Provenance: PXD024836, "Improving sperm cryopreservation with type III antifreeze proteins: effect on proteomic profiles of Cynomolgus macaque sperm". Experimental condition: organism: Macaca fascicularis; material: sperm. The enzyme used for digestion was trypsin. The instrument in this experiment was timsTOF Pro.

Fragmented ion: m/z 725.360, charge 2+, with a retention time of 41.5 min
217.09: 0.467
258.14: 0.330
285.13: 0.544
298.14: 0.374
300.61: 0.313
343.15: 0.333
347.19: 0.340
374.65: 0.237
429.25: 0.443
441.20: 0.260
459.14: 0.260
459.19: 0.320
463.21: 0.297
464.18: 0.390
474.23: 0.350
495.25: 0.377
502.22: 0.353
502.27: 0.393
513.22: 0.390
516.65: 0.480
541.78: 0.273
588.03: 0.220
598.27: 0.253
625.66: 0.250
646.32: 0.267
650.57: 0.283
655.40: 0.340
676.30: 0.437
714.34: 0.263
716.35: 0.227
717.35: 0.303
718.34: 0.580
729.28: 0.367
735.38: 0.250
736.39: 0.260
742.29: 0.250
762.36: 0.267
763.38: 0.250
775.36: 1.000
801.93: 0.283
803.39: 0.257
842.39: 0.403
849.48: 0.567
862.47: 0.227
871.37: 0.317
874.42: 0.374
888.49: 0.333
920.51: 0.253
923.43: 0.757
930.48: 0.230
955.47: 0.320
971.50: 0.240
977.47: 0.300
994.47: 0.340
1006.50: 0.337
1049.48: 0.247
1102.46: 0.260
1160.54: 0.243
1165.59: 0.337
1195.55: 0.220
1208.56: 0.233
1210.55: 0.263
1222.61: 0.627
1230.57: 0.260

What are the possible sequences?
HFNMALQISNFK
Estimated probability: 99%

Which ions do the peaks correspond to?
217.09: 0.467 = ?
258.14: 0.330 = ?
285.13: 0.544 = b2
298.14: 0.374 = ?
300.61: 0.313 = ?
343.15: 0.333 = ?
347.19: 0.340 = ?
374.65: 0.237 = ?
429.25: 0.443 = ?
441.20: 0.260 = ?
459.14: 0.260 = ?
459.19: 0.320 = ?
463.21: 0.297 = ?
464.18: 0.390 = ?
474.23: 0.350 = ?
495.25: 0.377 = y4
502.22: 0.353 = ?
502.27: 0.393 = ?
513.22: 0.390 = ?
516.65: 0.480 = ?
541.78: 0.273 = ?
588.03: 0.220 = ?
598.27: 0.253 = ?
625.66: 0.250 = ?
646.32: 0.267 = ?
650.57: 0.283 = ?
655.40: 0.340 = ?
676.30: 0.437 = ?
714.34: 0.263 = b6
716.35: 0.227 = precursor-H2O^2
717.35: 0.303 = ?
718.34: 0.580 = ?
729.28: 0.367 = ?
735.38: 0.250 = ?
736.39: 0.260 = y6
742.29: 0.250 = ?
762.36: 0.267 = ?
763.38: 0.250 = ?
775.36: 1.000 = ?
801.93: 0.283 = ?
803.39: 0.257 = ?
842.39: 0.403 = b7
849.48: 0.567 = y7
862.47: 0.227 = ?
871.37: 0.317 = ?
874.42: 0.374 = ?
888.49: 0.333 = ?
920.51: 0.253 = y8
923.43: 0.757 = ?
930.48: 0.230 = ?
955.47: 0.320 = b8
971.50: 0.240 = ?
977.47: 0.300 = ?
994.47: 0.340 = ?
1006.50: 0.337 = ?
1049.48: 0.247 = ?
1102.46: 0.260 = ?
1160.54: 0.243 = ?
1165.59: 0.337 = y10
1195.55: 0.220 = ?
1208.56: 0.233 = ?
1210.55: 0.263 = ?
1222.61: 0.627 = ?
1230.57: 0.260 = ?

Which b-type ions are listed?
b2, b6, b7 and b8.

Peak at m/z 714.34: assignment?
The identity of the m/z 714.34 peak is b6: the first 6 residues (HFNMAL), charge 1+.

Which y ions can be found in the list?
y4, y6, y7, y8 and y10.

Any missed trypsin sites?
There are none.